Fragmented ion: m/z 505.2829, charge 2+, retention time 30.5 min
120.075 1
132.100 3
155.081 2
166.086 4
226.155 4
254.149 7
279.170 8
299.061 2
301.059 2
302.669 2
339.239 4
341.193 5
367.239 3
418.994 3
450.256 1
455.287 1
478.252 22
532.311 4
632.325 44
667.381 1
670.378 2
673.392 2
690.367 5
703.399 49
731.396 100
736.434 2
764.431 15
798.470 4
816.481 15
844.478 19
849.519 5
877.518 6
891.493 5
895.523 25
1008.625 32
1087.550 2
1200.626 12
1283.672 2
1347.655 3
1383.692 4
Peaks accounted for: 731.40 b7 | 703.40 a7 | 632.33 b6 | 478.25 b4 | 844.48 b8 | 816.48 a8 | 279.17 y2 | 254.15 internal PGV | 341.19 b3 | 166.09 y1 | 532.31 y5 | 155.08 internal PG | 450.26 a4
Proposed peptide: SPRHPGVIF
Probability: 0.99
Close rivals: n/a
Mods: none | Chemical formula: C47H72N14O11 | Precursor error: +0.7 ppm | Explained intensity: 65% | Bonds covered: 5 of 8 | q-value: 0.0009 | Source protein: Zinc finger FYVE domain-containing protein 1 (ZFYVE1, Q9HBF4) | Measured neutral mass: 1008.551 Da | Order taken from the database: S1-R3, P5-G6

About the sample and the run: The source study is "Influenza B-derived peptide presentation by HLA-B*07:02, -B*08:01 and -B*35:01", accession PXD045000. Species: Homo sapiens. Sample conditions: strain: C1R.B*07:02; material: B-lymphoblastoid cells; genotype: transfected with HLA-B*07:02; treatment: uninfected; extract: HLA class I peptides immunopurified with W6/32 antibody; fraction: pool 8. These peptides were analyzed without prior protease digestion. Measured on Q Exactive.